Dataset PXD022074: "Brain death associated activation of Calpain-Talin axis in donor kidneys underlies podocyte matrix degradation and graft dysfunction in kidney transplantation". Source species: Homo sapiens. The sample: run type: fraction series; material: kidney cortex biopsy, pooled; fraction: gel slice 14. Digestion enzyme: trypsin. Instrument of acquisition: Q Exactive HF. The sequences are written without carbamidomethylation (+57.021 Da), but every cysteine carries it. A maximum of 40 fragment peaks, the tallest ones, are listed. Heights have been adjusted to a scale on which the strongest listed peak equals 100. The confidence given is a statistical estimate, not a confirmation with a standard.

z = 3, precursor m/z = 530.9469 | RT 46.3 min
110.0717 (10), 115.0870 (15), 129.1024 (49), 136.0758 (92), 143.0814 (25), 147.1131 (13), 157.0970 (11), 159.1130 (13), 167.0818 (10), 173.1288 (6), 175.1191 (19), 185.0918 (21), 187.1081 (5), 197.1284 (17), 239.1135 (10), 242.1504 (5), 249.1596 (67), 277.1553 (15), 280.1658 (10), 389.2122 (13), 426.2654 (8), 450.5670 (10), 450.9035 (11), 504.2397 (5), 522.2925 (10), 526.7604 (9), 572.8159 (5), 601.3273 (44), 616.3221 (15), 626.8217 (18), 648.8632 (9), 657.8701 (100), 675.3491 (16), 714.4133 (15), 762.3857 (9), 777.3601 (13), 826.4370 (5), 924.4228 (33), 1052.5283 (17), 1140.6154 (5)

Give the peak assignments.
147.1131 y1, 389.2122 y4, 504.2397 y5, 777.3601 y7, 924.4228 y8, 1052.5283 y9, 526.7604 y9++, 626.8217 y11++, 675.3491 y12++, 450.5670 y12+++, 143.0814 b2, 242.1504 b3, 129.1024 y1-H2O, 115.0870 a2, 450.9035 y12+++ isotope

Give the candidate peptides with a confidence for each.
AAVPSIKFCLDNGAK, high